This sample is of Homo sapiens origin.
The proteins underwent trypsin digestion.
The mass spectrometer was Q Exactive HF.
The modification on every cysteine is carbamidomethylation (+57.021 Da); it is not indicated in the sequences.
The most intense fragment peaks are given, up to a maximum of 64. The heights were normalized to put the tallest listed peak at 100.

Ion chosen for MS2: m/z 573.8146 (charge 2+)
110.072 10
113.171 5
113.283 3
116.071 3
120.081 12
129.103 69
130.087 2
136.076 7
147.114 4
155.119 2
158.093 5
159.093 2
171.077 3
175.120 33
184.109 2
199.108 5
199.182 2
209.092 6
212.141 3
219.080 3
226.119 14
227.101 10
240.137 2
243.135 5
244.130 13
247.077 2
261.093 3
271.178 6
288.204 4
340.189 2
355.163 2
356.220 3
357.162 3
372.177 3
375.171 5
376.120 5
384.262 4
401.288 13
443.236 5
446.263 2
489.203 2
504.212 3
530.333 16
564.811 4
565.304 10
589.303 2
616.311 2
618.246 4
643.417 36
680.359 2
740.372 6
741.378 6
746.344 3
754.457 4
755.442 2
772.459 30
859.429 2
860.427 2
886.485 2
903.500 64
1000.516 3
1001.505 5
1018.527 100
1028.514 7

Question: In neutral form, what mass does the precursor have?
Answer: 1145.615 Da, from (m/z − 1.00728) × 2.

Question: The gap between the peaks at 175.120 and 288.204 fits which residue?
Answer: For a gap of 113.084, the match is leucine or isoleucine (L/I), with residue mass 113.084.

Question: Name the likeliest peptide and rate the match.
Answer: KDMELELLR (confidence 99%)

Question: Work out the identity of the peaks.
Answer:
158.093,y1-NH3
175.120,y1
219.080,internal DM-CO
226.119,b2-H2O
227.101,b2-NH3
243.135,internal EL
244.130,b2
247.077,internal DM
261.093,internal ME
271.178,y2-NH3
288.204,y2
356.220,internal LEL
357.162,b3-H2O
372.177,internal ELE
375.171,b3
376.120,internal DME
384.262,y3-NH3
401.288,y3
489.203,internal DMEL
504.212,b4
530.333,y4
564.811,p-H2O^2+
565.304,p-NH3^2+
643.417,y5
746.344,b6
772.459,y6
859.429,b7
903.500,y7
1000.516,y8-H2O
1001.505,y8-NH3
1018.527,y8